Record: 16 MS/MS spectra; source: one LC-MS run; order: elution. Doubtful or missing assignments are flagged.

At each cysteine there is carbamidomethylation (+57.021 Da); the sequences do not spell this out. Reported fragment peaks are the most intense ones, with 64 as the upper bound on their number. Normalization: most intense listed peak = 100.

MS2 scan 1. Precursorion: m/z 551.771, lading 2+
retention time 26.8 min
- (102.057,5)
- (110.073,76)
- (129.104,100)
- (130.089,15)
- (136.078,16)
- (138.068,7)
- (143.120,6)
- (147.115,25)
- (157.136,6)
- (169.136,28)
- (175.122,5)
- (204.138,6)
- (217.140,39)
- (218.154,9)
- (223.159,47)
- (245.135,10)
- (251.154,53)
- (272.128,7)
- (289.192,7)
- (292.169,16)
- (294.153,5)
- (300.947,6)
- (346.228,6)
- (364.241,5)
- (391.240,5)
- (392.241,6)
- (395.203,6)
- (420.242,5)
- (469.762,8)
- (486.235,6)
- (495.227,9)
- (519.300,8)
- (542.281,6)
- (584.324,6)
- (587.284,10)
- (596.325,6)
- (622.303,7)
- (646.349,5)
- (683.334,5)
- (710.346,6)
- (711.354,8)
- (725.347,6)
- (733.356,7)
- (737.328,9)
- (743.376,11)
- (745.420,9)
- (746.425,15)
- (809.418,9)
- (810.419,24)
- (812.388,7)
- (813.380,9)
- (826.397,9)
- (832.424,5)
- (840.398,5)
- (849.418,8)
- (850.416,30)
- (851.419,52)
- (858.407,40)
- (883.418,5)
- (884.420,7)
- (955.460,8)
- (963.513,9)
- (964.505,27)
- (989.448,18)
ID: IMDGVTHSDK
Match probability: 99%
Mods: none
Explained intensity: 39%
Protein's organism: Brochothrix thermosphacta
Fragment matches: 110.073 immonium H, 129.104 y1-H2O, 130.089 y1-NH3, 147.115 y1, 217.140 a2, 245.135 b2, 272.128 int. DGV, 486.235 y4, 495.227 y9²⁺, 587.284 y5, 743.376 y7, 840.398 y8-H2O, 858.407 y8, 989.448 y9

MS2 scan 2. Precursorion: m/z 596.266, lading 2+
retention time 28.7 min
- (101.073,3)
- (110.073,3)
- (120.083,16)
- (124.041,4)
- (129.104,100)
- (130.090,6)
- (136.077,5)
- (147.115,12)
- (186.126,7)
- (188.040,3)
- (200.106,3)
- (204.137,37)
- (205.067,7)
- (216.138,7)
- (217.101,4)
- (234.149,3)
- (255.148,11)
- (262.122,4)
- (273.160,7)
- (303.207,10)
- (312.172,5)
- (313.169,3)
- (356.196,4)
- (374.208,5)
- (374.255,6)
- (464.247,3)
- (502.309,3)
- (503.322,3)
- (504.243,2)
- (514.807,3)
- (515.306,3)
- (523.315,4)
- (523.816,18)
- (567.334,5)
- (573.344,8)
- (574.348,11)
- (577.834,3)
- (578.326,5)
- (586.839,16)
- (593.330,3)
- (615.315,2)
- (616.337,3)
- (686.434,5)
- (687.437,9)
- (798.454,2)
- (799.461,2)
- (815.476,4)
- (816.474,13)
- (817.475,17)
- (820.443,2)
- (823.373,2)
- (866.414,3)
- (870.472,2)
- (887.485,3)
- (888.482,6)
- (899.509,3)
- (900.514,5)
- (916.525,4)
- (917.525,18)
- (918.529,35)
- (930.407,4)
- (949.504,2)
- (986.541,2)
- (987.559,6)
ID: FNSNNSM(+15.99)FSK
Match probability: 85%
Could also be: something unlisted (confidence 15%)
Mods: oxidation on M7
Explained intensity: 9%
Fragment matches: 120.083 immonium F, 147.115 y1, 216.138 y2-H2O, 234.149 y2, 262.122 b2, 464.247 y4-CH4SO, 930.407 y8

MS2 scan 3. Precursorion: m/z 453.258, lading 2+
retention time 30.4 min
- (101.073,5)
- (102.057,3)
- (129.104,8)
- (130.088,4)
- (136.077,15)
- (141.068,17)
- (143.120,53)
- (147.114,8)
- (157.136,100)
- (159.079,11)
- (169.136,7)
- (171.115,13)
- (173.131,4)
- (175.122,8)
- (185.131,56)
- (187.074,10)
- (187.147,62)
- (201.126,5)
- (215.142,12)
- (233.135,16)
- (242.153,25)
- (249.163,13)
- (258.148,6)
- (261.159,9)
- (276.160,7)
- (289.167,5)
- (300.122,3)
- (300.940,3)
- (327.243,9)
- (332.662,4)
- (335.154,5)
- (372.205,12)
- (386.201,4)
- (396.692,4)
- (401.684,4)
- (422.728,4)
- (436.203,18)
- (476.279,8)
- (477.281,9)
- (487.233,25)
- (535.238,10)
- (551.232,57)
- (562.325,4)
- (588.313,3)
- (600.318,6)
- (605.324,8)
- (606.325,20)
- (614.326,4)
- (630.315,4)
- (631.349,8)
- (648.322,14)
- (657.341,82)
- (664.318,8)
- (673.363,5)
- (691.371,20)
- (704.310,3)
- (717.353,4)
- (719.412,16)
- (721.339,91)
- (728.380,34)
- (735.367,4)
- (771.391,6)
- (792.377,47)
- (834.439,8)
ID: TIESTLNK
Match probability: 90%
Mods: none
Explained intensity: 13%
Fragment matches: 102.057 immonium E, 129.104 y1-H2O, 130.088 y1-NH3, 147.114 y1, 187.147 a2, 215.142 b2, 261.159 y2, 562.325 y5, 673.363 y6-H2O, 691.371 y6
Another precursor seems to contribute: LAGIDM(+15.99)NR/2 at m/z 453.24, with 175.122 y1, 185.131 b2, 242.153 b3, 289.167 y2, 436.203 y3, 551.232 y4, 664.318 y5, 721.339 y6, 792.377 y7

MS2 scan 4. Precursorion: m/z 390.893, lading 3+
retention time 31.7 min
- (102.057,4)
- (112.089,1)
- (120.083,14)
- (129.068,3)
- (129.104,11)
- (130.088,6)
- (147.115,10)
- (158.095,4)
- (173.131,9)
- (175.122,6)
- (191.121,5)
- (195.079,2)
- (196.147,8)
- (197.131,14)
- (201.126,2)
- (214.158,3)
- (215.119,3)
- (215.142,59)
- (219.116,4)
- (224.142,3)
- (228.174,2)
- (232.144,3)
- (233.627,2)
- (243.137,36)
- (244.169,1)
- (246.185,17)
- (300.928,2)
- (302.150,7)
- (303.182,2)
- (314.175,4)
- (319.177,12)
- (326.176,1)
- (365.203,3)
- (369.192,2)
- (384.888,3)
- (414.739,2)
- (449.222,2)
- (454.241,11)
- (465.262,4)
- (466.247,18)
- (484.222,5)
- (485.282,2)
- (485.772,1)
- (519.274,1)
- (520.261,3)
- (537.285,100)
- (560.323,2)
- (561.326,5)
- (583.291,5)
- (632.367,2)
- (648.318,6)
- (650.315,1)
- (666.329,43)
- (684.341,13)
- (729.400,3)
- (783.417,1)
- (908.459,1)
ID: QITVDRPDVK
Match probability: 90%
Mods: none
Explained intensity: 16%
Protein's organism: Brochothrix thermosphacta
Fragment matches: 112.089 immonium R-NH3, 129.104 y1-H2O, 130.088 y1-NH3, 147.115 y1, 214.158 a2, 224.142 b2-H2O, 228.174 y2-H2O, 246.185 y2, 326.176 b3-NH3, 365.203 y6²⁺, 384.888 precursor-H2O³⁺, 414.739 y7²⁺, 454.241 b8-H2O²⁺, 465.262 y8²⁺, 729.400 y6, 908.459 b8-NH3
Another precursor seems to contribute: IEAFSGR/2 at m/z 390.21, with 175.122 y1, 232.144 y2, 243.137 b2, 314.175 b3, 319.177 y3, 466.247 y4, 537.285 y5, 666.329 y6

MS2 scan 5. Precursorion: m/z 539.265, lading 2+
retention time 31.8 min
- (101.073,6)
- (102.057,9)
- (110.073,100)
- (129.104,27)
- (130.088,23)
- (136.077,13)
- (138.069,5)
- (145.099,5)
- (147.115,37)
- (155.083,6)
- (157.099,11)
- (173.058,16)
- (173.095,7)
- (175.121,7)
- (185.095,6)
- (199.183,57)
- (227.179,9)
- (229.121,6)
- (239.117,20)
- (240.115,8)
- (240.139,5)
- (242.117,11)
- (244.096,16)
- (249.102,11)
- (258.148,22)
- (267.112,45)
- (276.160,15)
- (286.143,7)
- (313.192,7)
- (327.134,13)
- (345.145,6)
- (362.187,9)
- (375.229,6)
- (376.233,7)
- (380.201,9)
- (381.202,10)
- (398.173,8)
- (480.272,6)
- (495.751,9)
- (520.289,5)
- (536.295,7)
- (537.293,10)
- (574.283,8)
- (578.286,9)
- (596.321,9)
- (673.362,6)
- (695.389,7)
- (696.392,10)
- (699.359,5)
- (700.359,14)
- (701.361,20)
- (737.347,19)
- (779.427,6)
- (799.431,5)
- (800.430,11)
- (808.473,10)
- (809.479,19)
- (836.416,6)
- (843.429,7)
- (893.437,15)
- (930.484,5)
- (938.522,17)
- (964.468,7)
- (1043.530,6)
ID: SPGVYFHDR
Match probability: 99%
Mods: none
Explained intensity: 24%
Protein's organism: Brochothrix thermosphacta
Fragment matches: 110.073 immonium H, 136.077 immonium Y, 157.099 a2, 175.121 y1, 185.095 b2, 242.117 b3, 495.751 y8²⁺, 574.283 y4, 737.347 y5, 836.416 y6, 893.437 y7

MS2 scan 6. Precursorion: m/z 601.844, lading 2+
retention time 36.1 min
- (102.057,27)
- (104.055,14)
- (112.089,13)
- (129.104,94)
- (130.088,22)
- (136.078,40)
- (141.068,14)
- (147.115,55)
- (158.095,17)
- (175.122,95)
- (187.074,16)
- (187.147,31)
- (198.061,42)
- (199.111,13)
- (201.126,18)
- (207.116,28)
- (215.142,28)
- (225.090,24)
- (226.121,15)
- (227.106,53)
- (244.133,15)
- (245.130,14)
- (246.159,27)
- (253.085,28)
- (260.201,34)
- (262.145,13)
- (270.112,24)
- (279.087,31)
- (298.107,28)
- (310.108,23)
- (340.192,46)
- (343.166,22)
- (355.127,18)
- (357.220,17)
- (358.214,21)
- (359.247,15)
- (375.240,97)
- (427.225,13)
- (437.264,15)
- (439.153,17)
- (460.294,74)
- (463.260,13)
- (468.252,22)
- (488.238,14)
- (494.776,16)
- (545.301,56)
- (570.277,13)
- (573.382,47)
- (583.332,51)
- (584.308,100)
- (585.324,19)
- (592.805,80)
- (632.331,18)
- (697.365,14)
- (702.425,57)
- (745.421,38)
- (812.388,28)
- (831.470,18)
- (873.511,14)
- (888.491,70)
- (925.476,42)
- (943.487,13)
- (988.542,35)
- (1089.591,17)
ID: ITDKLQDELK
Match probability: 99%
Mods: none
Explained intensity: 28%
Protein's organism: Brochothrix thermosphacta
Fragment matches: 102.057 immonium E, 129.104 y1-H2O, 130.088 y1-NH3, 147.115 y1, 187.147 a2, 215.142 b2, 260.201 y2, 357.220 int. DKL, 437.264 y7²⁺, 494.776 y8²⁺, 545.301 y9²⁺, 632.331 y5, 745.421 y6, 873.511 y7, 925.476 b8-H2O, 943.487 b8, 988.542 y8, 1089.591 y9

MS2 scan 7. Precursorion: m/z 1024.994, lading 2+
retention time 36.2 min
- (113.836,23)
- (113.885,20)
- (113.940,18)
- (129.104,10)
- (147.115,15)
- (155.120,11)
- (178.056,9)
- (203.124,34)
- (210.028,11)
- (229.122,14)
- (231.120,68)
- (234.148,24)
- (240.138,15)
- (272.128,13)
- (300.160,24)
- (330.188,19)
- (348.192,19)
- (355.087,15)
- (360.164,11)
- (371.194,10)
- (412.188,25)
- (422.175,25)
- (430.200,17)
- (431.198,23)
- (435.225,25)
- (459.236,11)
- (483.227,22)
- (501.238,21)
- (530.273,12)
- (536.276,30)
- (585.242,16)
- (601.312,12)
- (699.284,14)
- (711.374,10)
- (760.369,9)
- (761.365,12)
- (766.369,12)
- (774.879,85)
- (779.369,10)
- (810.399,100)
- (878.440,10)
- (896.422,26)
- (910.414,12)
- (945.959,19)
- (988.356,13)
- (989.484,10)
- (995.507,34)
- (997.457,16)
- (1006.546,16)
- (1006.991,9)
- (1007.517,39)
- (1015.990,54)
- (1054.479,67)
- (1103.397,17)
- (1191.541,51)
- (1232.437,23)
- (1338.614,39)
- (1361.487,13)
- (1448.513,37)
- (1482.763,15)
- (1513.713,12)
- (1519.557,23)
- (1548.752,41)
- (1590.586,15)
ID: ASVGDAPIFHGSGSTETSNSK
Match probability: 99%
Mods: none
Explained intensity: 55%
Fragment matches: 129.104 y1-H2O, 147.115 y1, 234.148 y2, 240.138 b3-H2O, 272.128 int. VGD, 348.192 y3, 412.188 b5-H2O, 430.200 b5, 435.225 y4, 483.227 b6-H2O, 501.238 b6, 536.276 y5, 711.374 b8, 766.369 y7, 774.879 y15²⁺, 810.399 y16²⁺, 896.422 y18²⁺, 945.959 y19²⁺, 989.484 y20²⁺, 995.507 b10, 997.457 y10, 1015.990 precursor-H2O²⁺, 1054.479 y11, 1191.541 y12, 1338.614 y13, 1513.713 b16, 1548.752 y15
Another precursor seems to contribute: VMVEAASEEDCENYCDK/2 at m/z 1024.91, with 231.120 b2, 330.188 b3, 422.175 y3, 459.236 b4, 530.273 b5, 585.242 y4, 601.312 b6, 699.284 y5, 1103.397 y8, 1232.437 y9, 1361.487 y10, 1448.513 y11, 1519.557 y12, 1590.586 y13

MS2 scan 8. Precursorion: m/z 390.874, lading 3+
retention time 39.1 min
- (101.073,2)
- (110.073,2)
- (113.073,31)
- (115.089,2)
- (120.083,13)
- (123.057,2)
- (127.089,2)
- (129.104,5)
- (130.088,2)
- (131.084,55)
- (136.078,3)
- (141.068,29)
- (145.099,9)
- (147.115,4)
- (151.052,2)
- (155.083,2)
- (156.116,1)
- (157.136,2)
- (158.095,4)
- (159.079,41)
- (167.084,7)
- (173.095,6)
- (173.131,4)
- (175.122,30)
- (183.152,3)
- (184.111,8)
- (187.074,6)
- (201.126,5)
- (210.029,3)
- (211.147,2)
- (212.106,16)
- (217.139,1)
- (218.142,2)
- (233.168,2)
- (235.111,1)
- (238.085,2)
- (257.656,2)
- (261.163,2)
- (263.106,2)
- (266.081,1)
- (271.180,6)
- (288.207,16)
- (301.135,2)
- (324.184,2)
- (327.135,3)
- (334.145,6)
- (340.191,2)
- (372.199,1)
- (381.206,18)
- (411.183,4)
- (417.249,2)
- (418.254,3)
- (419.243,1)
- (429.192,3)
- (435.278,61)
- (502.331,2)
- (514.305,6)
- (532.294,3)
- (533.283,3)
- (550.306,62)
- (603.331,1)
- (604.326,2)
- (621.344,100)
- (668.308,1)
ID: HYQIDPLER
Match probability: 85%
Could also be: HYQIDPELR (confidence 5%)
These differ by one swap of neighbours.
Mods: none
Explained intensity: 9%
Protein's organism: Brochothrix thermosphacta
Fragment matches (best match): 101.073 immonium Q, 110.073 immonium H, 136.078 immonium Y, 158.095 y1-NH3, 175.122 y1, 257.656 y4²⁺, 301.135 b2, 411.183 b3-H2O, 417.249 y3, 429.192 b3, 514.305 y4

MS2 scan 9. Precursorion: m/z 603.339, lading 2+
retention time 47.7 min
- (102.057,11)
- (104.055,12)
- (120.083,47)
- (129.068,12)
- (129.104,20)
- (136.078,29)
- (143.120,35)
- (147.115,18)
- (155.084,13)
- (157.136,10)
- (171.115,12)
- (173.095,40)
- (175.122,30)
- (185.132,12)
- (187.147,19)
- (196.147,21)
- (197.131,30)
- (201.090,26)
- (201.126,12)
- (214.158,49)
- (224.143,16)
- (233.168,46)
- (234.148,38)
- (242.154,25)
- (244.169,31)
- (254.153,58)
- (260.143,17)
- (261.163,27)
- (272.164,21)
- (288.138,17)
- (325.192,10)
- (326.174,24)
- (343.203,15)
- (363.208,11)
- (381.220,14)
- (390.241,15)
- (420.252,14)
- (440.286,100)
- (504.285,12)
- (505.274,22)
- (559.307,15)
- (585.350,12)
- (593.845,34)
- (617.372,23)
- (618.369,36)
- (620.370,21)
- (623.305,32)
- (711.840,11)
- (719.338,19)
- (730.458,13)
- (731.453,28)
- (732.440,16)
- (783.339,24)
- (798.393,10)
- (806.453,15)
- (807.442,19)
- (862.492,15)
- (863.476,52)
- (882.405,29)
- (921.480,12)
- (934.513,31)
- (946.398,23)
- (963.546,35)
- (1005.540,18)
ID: GTLAGWTVSVSK
Match probability: 95%
Mods: none
Explained intensity: 22%
Fragment matches: 129.104 y1-H2O, 147.115 y1, 234.148 y2, 244.169 a3, 254.153 b3-H2O, 272.164 b3, 325.192 b4-H2O, 343.203 b4, 420.252 y4, 620.370 y6, 806.453 y7, 863.476 y8, 934.513 y9
Another precursor seems to contribute: QLTMIINGVSK/2 at m/z 602.35, with 242.154 b2, 390.241 y4, 504.285 y5, 617.372 y6, 730.458 y7

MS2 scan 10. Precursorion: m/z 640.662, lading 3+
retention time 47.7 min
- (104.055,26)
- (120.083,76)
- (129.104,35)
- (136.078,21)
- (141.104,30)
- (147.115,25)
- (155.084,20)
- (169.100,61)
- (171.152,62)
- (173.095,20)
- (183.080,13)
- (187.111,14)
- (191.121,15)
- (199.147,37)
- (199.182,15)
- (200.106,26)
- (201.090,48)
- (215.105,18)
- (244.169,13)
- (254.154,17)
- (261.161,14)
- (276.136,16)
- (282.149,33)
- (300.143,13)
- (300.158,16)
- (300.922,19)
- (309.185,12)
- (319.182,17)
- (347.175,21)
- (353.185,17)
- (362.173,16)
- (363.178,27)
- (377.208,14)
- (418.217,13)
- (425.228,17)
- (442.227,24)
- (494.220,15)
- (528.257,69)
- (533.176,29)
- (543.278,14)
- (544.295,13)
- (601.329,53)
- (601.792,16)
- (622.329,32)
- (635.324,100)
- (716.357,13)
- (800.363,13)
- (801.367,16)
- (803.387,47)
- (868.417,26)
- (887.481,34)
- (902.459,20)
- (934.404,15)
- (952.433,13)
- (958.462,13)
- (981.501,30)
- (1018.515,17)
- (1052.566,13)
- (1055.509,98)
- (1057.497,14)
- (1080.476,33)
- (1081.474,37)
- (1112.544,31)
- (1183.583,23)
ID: KVCGVLTEMVSDPEEVK
Match probability: 90%
Mods: only the fixed ones
Explained intensity: 16%
Protein's organism: Brochothrix thermosphacta
Fragment matches: 104.055 immonium M, 129.104 y1-H2O, 147.115 y1, 544.295 b5, 601.329 y5, 716.357 y6, 803.387 y7, 887.481 b8, 902.459 y8, 1018.515 b9

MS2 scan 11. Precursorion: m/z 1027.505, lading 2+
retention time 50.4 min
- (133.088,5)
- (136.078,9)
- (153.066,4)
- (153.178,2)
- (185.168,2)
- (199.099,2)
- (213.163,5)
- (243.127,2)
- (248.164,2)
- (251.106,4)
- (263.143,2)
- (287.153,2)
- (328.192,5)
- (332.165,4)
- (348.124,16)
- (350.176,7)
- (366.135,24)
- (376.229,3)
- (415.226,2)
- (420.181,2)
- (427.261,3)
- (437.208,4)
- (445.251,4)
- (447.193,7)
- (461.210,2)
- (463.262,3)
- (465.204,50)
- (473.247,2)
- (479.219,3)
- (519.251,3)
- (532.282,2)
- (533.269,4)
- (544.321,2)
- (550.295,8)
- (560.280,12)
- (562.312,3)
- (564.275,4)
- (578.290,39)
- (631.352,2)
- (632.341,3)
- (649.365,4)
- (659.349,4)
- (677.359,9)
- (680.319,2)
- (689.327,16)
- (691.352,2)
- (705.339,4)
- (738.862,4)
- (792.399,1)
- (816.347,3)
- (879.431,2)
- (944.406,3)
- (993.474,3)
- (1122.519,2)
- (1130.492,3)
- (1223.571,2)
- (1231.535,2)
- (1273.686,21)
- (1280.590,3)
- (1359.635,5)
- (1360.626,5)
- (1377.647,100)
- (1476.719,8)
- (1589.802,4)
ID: DSYVLVPGTENSTEQWTK
Match probability: 99%
Mods: none
Explained intensity: 80%
Fragment matches: 136.078 immonium Y, 185.168 int. VL-CO, 213.163 int. VL, 248.164 y2, 251.106 int. SY, 263.143 int. YV, 332.165 int. SYV-H2O, 348.124 b3-H2O, 350.176 int. SYV, 366.135 b3, 376.229 int. YVL, 437.208 a4, 447.193 b4-H2O, 463.262 int. SYVL, 465.204 b4, 550.295 a5, 560.280 b5-H2O, 562.312 y4, 578.290 b5, 649.365 a6, 659.349 b6-H2O, 677.359 b6, 680.319 y12-H2O²⁺, 689.327 y12²⁺, 691.352 y5, 738.862 y13²⁺, 792.399 y6, 879.431 y7, 993.474 y8, 1122.519 y9, 1223.571 y10, 1280.590 y11, 1359.635 y12-H2O, 1360.626 y12-NH3, 1377.647 y12, 1476.719 y13, 1589.802 y14

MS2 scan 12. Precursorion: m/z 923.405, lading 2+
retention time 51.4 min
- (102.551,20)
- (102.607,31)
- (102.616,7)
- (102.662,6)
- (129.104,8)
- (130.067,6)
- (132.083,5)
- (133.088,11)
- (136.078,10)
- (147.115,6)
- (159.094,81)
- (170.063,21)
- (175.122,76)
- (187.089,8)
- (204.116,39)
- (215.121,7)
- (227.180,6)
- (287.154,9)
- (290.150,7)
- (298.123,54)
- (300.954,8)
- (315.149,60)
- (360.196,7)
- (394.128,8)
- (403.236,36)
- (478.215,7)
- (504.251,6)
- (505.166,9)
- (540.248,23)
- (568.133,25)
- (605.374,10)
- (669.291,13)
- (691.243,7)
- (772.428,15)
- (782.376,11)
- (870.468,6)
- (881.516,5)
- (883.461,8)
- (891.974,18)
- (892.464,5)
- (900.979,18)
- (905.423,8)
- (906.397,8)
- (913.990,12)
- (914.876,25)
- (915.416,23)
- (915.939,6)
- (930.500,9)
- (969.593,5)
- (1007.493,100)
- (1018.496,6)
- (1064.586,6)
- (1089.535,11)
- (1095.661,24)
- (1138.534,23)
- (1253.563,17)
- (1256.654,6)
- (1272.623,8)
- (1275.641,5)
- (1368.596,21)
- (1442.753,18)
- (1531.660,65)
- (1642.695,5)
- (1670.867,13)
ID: WQYDDMPQLESYDR
Match probability: 99%
Mods: none
Explained intensity: 52%
Fragment matches: 136.078 immonium Y, 159.094 immonium W, 175.122 y1, 287.154 a2, 290.150 y2, 298.123 b2-NH3, 315.149 b2, 394.128 int. YDD, 478.215 b3, 504.251 y8²⁺, 540.248 y4, 669.291 y5, 691.243 b5-NH3, 782.376 y6, 1007.493 y8, 1138.534 y9, 1253.563 y10, 1368.596 y11, 1531.660 y12, 1642.695 y13-NH3

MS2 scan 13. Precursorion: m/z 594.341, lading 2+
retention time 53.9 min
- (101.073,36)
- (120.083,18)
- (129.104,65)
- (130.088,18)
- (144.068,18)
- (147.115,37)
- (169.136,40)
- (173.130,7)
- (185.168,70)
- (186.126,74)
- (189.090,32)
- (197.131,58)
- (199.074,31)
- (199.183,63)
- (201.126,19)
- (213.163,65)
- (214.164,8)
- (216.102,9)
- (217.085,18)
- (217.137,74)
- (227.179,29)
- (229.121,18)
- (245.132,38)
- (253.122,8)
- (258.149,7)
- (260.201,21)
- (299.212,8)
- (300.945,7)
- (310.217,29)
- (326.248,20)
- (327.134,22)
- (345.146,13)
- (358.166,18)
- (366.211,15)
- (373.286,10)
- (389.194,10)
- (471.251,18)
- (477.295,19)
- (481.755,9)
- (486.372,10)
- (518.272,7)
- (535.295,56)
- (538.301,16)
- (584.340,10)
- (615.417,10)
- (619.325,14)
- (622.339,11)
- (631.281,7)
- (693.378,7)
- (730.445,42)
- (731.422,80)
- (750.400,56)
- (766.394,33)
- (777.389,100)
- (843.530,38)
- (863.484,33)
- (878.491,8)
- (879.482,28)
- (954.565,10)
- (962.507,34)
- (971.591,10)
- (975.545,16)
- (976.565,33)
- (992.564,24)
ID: DTQIDELLIK
Match probability: 99%
Mods: none
Explained intensity: 25%
Fragment matches: 101.073 immonium Q, 129.104 y1-H2O, 130.088 y1-NH3, 147.115 y1, 189.090 a2, 199.074 b2-H2O, 217.085 b2, 260.201 y2, 327.134 b3-H2O, 345.146 b3, 373.286 y3, 477.295 y8-H2O²⁺, 486.372 y4, 615.417 y5, 730.445 y6, 843.530 y7, 954.565 y8-NH3, 971.591 y8
Another precursor seems to contribute: IVILGAGYGGLR/2 at m/z 594.87, with 213.163 b2, 326.248 b3, 622.339 y6, 693.378 y7, 750.400 y8, 863.484 y9, 976.565 y10

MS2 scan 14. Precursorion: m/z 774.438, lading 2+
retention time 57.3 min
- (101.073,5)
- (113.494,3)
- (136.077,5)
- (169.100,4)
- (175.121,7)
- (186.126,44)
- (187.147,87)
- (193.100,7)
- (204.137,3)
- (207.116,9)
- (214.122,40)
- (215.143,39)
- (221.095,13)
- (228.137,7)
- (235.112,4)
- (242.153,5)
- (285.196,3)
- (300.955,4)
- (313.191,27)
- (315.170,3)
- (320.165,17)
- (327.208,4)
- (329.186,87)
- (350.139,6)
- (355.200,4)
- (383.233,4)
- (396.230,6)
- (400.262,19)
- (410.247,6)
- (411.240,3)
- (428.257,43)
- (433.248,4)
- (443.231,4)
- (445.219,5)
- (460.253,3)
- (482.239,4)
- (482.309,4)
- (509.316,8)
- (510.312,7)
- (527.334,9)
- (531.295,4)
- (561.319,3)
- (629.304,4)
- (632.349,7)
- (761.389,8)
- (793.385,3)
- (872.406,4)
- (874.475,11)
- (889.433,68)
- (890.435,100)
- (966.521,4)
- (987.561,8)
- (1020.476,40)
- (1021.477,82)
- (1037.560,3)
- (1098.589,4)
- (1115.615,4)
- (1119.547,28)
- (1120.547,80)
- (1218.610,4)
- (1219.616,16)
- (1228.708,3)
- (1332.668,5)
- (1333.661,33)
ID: GYVLQLLETAQQGK
Match probability: 90%
Mods: none
Explained intensity: 14%
Protein's organism: Brochothrix thermosphacta
Fragment matches: 101.073 immonium Q, 136.077 immonium Y, 186.126 y2-H2O, 193.100 a2, 204.137 y2, 221.095 b2, 315.170 y3-NH3, 320.165 b3, 433.248 b4, 443.231 y4-NH3, 460.253 y4, 531.295 y5, 632.349 y6, 761.389 y7, 874.475 y8, 987.561 y9, 1098.589 y10-NH3, 1115.615 y10, 1228.708 y11
Another precursor seems to contribute: TINVVMPYFGYSR/2 at m/z 773.90, with 175.121 y1, 215.143 b2, 329.186 b3, 428.257 b4, 482.239 y4, 889.433 y7, 1020.476 y8, 1119.547 y9, 1218.610 y10

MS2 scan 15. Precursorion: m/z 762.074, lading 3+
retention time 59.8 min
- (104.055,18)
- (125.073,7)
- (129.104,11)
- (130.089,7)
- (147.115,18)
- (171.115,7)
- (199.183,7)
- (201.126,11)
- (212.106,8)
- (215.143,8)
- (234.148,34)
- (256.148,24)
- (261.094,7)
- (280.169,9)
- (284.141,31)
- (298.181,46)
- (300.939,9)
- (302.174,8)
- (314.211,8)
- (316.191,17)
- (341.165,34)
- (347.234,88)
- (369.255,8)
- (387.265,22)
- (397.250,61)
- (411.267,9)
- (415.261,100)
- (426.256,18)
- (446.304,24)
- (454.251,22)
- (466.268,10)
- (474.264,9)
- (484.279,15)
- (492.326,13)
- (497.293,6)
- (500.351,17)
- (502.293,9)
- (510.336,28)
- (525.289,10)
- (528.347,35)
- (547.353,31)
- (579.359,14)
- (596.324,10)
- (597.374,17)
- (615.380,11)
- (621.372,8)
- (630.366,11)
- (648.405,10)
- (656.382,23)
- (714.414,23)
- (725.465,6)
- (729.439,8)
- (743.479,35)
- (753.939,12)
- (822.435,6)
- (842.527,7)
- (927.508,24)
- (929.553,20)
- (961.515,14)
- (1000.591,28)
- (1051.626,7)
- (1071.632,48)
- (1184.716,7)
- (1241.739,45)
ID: LGMEPLVTINHFDTPVELMK
Match probability: 60%
Could also be: something unlisted (confidence 40%)
Fragment matches: 104.055 immonium M, 130.089 y1-NH3, 147.115 y1, 171.115 b2, 284.141 b3-H2O, 822.435 y14²⁺, 927.508 y16²⁺

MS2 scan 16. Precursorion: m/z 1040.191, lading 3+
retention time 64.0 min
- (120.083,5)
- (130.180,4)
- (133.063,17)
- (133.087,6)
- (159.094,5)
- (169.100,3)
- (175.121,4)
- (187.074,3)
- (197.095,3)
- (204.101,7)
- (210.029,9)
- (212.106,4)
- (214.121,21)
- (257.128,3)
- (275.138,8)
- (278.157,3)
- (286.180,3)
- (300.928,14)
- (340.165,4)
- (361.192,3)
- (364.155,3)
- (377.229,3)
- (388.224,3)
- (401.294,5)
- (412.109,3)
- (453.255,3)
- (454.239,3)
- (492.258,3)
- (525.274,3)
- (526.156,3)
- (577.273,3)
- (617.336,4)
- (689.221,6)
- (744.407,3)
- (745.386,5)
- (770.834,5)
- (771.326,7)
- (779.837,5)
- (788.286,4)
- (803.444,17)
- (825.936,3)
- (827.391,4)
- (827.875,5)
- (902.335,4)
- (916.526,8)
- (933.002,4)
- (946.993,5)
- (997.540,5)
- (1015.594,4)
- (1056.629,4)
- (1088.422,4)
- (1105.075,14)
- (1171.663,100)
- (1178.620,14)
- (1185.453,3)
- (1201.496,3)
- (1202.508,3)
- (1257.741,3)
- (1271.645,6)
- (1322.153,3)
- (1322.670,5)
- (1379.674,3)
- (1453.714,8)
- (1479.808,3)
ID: VNFDTWFSEQTLYDDNKVLPTLDVMK
Match probability: 99%
Mods: none
Explained intensity: 31%
Protein's organism: Brochothrix thermosphacta
Fragment matches: 120.083 immonium F, 159.094 immonium W, 197.095 b2-NH3, 214.121 b2, 278.157 y2, 361.192 b3, 364.155 int. FDT, 377.229 y3, 492.258 y4, 577.273 b5, 744.407 y13²⁺, 803.444 y7, 825.936 y14²⁺, 916.526 y8, 933.002 y16²⁺, 1015.594 y9, 1105.075 y19²⁺, 1178.620 y20²⁺, 1257.741 y11, 1271.645 y21²⁺, 1322.153 y22²⁺, 1379.674 y23²⁺

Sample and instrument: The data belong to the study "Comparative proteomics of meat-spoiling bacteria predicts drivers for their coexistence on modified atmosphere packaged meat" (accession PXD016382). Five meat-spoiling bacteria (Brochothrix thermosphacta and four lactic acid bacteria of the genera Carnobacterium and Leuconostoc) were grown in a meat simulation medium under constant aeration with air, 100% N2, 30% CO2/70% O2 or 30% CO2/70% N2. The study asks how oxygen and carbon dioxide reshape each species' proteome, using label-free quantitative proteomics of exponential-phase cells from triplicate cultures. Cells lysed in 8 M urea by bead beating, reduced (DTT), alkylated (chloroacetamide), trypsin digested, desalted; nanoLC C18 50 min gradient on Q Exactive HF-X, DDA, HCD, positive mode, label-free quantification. Conditions of this sample: material: bacterial cells; medium: meat simulation medium; time: exponential growth phase. The protease here was trypsin. Data were collected with HCD fragmentation on Q Exactive HF-X.